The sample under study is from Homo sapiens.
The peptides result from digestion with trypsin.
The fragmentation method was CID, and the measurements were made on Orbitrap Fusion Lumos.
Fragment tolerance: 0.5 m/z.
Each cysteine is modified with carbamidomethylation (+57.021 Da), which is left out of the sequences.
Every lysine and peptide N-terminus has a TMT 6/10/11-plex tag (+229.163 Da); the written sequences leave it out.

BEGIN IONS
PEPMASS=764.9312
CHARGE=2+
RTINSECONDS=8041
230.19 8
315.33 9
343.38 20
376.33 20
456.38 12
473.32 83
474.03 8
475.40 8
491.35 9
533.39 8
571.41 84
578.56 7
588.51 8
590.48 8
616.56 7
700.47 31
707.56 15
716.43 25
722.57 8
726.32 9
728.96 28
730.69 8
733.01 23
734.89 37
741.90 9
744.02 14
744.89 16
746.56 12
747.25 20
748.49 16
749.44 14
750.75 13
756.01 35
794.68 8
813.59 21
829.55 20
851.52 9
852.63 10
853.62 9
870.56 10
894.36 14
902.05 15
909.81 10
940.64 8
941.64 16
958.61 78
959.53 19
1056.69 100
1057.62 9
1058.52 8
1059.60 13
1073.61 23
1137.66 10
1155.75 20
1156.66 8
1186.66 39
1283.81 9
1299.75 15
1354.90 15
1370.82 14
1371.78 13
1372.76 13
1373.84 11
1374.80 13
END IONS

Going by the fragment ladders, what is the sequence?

At charge 2+, a precursor m/z of 764.9312 gives a neutral mass of 1527.848 Da.

y series | from C-terminus | start H2O + H+ (19.018):
y? 473.32: +454.30 = a gap (could be K(+229.16) + P, in either order)
y? 588.51: +115.19 = D
y? 716.43: +127.92 = a gap (could be Q, or A + G, in either order)
y? 829.55: +113.12 = L/I
y? 958.61: +129.06 = E
y? 1073.61: +115.00 = D
y? 1186.66: +113.05 = L/I
Spacing between the final y ion and MH+: 342.20 = L/I with the terminal +229.16

b ladder as read from the N-terminus, with a proton (1.007) as the base:
b1 343.38: +342.37 = L/I with the terminal +229.16
b2 456.38: +113.00 = L/I
b3 571.41: +115.03 = D
b4 700.47: +129.06 = E
b5 813.59: +113.12 = L/I
b6 870.56: +56.97 = G
b7 941.64: +71.08 = A
b8 1056.69: +115.05 = D
b9 1155.75: +99.06 = V
b10 1283.81: +128.06 = Q
b11 1354.90: +71.09 = A
From the last b ion to the whole peptide (MH+, less water): 155.94 = R

Assigned peptide ILDEIGADVQAR, theoretical mass 1527.846 Da. The steps do not tell L from I, so the letters chosen there are not shown by the ladders.

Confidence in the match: 0.99
Peak identities: 473.32 y4, 588.51 y5, 716.43 y7, 829.55 y8, 958.61 y9, 1073.61 y10, 1186.66 y11, 343.38 b1, 456.38 b2, 571.41 b3, 700.47 b4, 813.59 b5, 870.56 b6, 941.64 b7, 1056.69 b8, 1155.75 b9, 1283.81 b10, 1354.90 b11, 940.64 y9-18, 852.63 b6-18, 1137.66 b9-18, 315.33 a1, 756.01 parent-18^2, 959.53 y9 iso1, 1057.62 b8 iso1, 1156.66 b9 iso1